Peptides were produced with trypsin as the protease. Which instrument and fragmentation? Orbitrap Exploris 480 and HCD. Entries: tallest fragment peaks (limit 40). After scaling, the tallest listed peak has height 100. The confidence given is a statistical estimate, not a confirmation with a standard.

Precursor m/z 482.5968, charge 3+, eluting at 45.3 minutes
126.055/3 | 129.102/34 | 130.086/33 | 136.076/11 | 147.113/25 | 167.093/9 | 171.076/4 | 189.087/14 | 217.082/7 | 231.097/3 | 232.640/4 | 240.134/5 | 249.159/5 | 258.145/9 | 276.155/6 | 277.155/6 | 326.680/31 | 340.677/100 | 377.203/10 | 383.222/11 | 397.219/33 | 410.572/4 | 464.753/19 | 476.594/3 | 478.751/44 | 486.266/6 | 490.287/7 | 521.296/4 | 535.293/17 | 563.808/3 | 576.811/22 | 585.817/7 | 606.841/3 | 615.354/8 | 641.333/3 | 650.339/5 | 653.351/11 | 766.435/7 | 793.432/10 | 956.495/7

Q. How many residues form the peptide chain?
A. It has 11 residues.

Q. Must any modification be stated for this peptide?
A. Yes. On the peptide: carbamidomethylation on H5.

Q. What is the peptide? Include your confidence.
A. SELRH(cam)LYLTEK, probability 0.90

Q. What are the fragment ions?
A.
m/z 147.113: y(1)
m/z 276.155: y(2)
m/z 377.203: y(3)
m/z 490.287: y(4)
m/z 653.351: y(5)
m/z 766.435: y(6)
m/z 615.354: y(9) 2+
m/z 410.572: y(9) 3+
m/z 217.082: b(2)
m/z 486.266: b(4)
m/z 340.677: b(5) 2+
m/z 793.432: b(6)
m/z 397.219: b(6) 2+
m/z 956.495: b(7)
m/z 478.751: b(7) 2+
m/z 535.293: b(8) 2+
m/z 585.817: b(9) 2+
m/z 650.339: b(10) 2+
m/z 129.102: y(1)-H2O
m/z 130.086: y(1)-NH3
m/z 258.145: y(2)-H2O
m/z 606.841: y(9)-NH3 2+
m/z 576.811: b(9)-H2O 2+
m/z 641.333: b(10)-H2O 2+
m/z 189.087: a(2)
m/z 476.594: precursor-H2O 3+
m/z 231.097: int. TE
m/z 249.159: int. LY-CO
m/z 277.155: int. LY
m/z 136.076: immonium Y